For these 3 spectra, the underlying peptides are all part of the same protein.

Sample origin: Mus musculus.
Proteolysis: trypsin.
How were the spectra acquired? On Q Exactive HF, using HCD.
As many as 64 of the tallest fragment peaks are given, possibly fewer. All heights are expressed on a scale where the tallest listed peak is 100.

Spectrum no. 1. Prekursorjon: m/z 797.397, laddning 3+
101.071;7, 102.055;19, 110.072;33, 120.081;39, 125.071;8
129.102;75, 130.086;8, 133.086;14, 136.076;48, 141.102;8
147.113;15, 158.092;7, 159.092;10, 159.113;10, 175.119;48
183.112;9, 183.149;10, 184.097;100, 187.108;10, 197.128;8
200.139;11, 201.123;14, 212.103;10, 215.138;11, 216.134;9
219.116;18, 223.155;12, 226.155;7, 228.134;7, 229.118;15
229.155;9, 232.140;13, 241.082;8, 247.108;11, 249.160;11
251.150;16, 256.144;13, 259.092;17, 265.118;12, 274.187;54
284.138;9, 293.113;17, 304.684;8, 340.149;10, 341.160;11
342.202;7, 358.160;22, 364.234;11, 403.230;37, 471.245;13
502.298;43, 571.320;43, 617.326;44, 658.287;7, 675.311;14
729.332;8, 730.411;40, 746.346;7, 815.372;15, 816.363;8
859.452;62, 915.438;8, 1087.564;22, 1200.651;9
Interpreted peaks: y1 = 175.12 | y2 = 274.19 | y3 = 403.23 | y4 = 502.30 | y5 = 617.33 | y6 = 730.41 | y7 = 859.45 | y8 = 1087.56 | y9 = 1200.65 | b2 = 247.11 | b6 = 675.31 | b7 = 746.35 | y1-NH3 = 158.09 | b2-CH4SO = 183.11 | b6-NH3 = 658.29 | b8-H2O = 815.37 | b8-NH3 = 816.36 | a2 = 219.12 | int VEE-H2O = 340.15 | int VEE = 358.16 | int ELK(succ) = 471.25 | imm. E = 102.06
Top hit: M(ox)VNSNLASVEELK(succ)EIDVEVR
ID confidence: 99%
Alternative assignments: nothing close

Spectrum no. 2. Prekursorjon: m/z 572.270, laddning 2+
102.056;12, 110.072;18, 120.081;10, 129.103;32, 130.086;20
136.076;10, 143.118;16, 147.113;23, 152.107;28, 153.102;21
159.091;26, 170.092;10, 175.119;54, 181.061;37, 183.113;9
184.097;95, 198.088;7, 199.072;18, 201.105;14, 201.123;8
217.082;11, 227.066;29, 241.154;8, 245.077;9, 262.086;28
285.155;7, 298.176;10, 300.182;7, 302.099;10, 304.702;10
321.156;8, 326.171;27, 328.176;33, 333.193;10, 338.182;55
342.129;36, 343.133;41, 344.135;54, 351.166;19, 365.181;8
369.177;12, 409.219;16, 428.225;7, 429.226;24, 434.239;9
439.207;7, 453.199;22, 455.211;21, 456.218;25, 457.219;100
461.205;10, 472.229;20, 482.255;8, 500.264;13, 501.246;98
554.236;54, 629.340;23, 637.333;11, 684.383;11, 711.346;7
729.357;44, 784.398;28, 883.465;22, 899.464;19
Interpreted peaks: y1 = 175.12 | y2 = 338.18 | y3 = 501.25 | y4 = 729.36 | y4²⁺ = 365.18 | y6 = 899.46 | b2 = 245.08 | b3 = 302.10 | y2-NH3 = 321.16 | y4-H2O = 711.35 | b2-H2O = 227.07 | a1 = 102.06 | a2 = 217.08 | imm. Y = 136.08
Top hit: EDGLK(succ)YYR
ID confidence: 99%
Alternative assignments: nothing close

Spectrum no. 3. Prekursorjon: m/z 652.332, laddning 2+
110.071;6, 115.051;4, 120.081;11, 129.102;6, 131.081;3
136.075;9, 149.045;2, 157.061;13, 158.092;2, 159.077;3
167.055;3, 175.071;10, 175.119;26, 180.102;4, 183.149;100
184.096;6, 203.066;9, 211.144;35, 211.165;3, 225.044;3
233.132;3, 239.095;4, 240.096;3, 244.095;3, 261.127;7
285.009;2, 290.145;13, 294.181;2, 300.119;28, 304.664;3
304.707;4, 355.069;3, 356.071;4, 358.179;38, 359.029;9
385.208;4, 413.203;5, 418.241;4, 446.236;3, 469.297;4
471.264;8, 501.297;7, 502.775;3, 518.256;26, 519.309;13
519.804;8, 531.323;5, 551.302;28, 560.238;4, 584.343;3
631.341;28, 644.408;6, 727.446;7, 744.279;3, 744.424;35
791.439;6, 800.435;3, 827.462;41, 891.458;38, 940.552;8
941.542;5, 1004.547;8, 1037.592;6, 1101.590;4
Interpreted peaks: y1 = 175.12 | y2 = 290.15 | y3 = 518.26 | y4 = 631.34 | y5 = 744.42 | y6 = 891.46 | y6²⁺ = 446.24 | y7 = 1004.55 | y7²⁺ = 502.78 | y8 = 1101.59 | y8²⁺ = 551.30 | b2 = 203.07 | b3 = 300.12 | b4 = 413.20 | b5 = 560.24 | y1-NH3 = 158.09 | y6-CH4SO = 827.46 | y7-CH4SO = 940.55 | y8-CH4SO = 1037.59 | a2 = 175.07 | a4 = 385.21 | int PIM(ox) = 358.18 | int PIM(ox)L = 471.26 | int PIM(ox)LL = 584.34
Top hit: SDPIM(ox)LLK(succ)DR
ID confidence: 99%
Alternative assignments: nothing close

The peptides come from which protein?
Pyruvate dehydrogenase E1 component subunit alpha, somatic form, mitochondrial (Pdha1, P35486).

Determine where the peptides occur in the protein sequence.
EDGLKYYR (59-66), SDPIMLLKDR (314-323), MVNSNLASVEELKEIDVEVR (324-343).

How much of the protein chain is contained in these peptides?
That is 38 of 390 residues, so 10%.